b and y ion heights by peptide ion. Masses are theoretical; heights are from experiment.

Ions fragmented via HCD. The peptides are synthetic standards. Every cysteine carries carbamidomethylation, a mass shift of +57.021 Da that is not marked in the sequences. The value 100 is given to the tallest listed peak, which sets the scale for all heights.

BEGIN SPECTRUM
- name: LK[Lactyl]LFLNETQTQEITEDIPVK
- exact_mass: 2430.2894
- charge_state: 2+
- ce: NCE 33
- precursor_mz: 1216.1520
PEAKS
#1 314.207/100 "b2"
#2 343.234/64 "y3"
#3 427.292/63 "b3"
#4 456.318/22 "y4"
#5 801.435/20 "y7"
#6 1501.774/17 "y13"
#7 147.113/16 "y1"
#8 574.360/15 "b4"
#9 1272.668/15 "y11"
#10 1744.860/12 "y15"
#11 1043.562/10 "y9"
#12 914.519/10 "y8"
#13 1400.727/7 "y12"
#14 571.345/7 "y5"
#15 1630.817/6 "y14"
#16 246.181/6 "y2"
#17 1171.620/5 "y10"
#18 700.388/5 "y6"
#19 687.444/4 "b5"
#20 1857.944/4 "y16"
#21 930.529/3 "b7"
END SPECTRUM

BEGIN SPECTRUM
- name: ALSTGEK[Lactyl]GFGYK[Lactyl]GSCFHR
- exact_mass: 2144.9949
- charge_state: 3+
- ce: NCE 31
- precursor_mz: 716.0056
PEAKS
#1 185.128/100 "b2"
#2 175.119/74 "y1"
#3 312.178/27 "y2"
#4 272.160/18 "b3"
#5 459.246/18 "y3"
#6 763.330/13 "y6"
#7 1387.621/12 "y11"
#8 887.404/9 "y14^2"
#9 1183.531/9 "y9"
#10 917.919/7 "b16^2"
#11 694.314/6 "y11^2"
#12 559.272/6 "b6"
#13 706.309/5 "y5"
#14 382.169/3 "y6^2"
#15 665.803/3 "y10^2"
#16 592.269/2 "y9^2"
#17 794.372/1 "y12^2"
#18 720.854/1 "b13^2"
#19 692.343/1 "b12^2"
#20 1020.500/1 "b10"
END SPECTRUM

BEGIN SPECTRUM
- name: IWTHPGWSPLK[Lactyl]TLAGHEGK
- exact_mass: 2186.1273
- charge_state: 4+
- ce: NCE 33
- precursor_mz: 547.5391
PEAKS
#1 812.426/100 "y8"
#2 598.294/84 "y6"
#3 711.378/55 "y7"
#4 527.257/51 "y5"
#5 611.843/29 "y11^2"
#6 1012.542/29 "y9"
#7 965.463/24 "b8"
#8 333.177/22 "y3"
#9 825.436/21 "y15^2"
#10 1062.516/19 "b9"
#11 300.171/17 "b2"
#12 470.236/17 "y4"
#13 147.113/16 "y1"
#14 204.134/14 "y2"
#15 1222.679/14 "y11"
#16 655.359/12 "y12^2"
#17 356.193/12 "y7^2"
#18 506.775/12 "y9^2"
#19 1175.600/11 "b10"
#20 531.761/10 "b9^2"
#21 538.277/10 "b4"
#22 408.231/8 "y11^3"
#23 167.092/7 "y3^2"
#24 518.275/7 "y14^3"
#25 299.651/6 "y6^2"
#26 1125.626/6 "y10"
#27 878.431/6 "b7"
#28 406.717/6 "y8^2"
#29 483.235/6 "b8^2"
#30 795.427/5 "b13^2"
END SPECTRUM